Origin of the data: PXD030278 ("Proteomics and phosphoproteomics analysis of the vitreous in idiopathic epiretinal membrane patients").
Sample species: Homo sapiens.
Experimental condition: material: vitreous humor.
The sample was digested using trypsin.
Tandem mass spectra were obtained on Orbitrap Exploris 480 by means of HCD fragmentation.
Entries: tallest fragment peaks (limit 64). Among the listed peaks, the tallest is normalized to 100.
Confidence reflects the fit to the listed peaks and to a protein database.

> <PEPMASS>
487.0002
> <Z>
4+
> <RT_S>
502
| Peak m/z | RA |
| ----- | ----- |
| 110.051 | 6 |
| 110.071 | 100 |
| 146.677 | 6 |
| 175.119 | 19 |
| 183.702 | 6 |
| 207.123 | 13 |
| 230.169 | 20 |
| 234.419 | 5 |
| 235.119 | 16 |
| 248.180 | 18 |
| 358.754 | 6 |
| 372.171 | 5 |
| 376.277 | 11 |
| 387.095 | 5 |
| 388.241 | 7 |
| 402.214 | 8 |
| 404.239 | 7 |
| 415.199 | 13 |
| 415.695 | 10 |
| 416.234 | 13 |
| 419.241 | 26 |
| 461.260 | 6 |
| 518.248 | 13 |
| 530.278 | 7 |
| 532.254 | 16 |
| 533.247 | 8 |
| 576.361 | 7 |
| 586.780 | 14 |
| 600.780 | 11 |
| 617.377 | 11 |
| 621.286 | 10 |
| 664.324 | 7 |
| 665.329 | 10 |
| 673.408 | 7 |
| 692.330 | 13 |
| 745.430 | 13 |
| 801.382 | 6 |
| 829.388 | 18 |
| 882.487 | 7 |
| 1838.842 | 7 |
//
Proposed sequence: (tmt)-SGSC(cam)AHPHHQVVPFR
Est. probability: 0.99
Alternative assignments: none close
PTMs: a TMT 6/10/11-plex tag on the N-terminus and carbamidomethylation on C4
Chemical formula: C82[13C]4H130N27[15N]O22S
Calculated mass: 1943.9740 Da
Precursor error: -1.2 ppm
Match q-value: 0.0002
Protein: Amyloid beta precursor like protein 1 (APLP1, P51693)
Position in protein: 125-139
Organism: Homo sapiens
Peak identities:
y1 175.119
y3 419.241
y5 617.377
y6 745.430
y7 882.487
b3 461.260
b4 621.286
b5 692.330
b6 829.388
b6^2 415.199
b8^2 532.254
b9^2 600.780
y3-17 402.214
HP-28 internal 207.123
HP internal 235.119
imm H 110.071
tag ion 230.169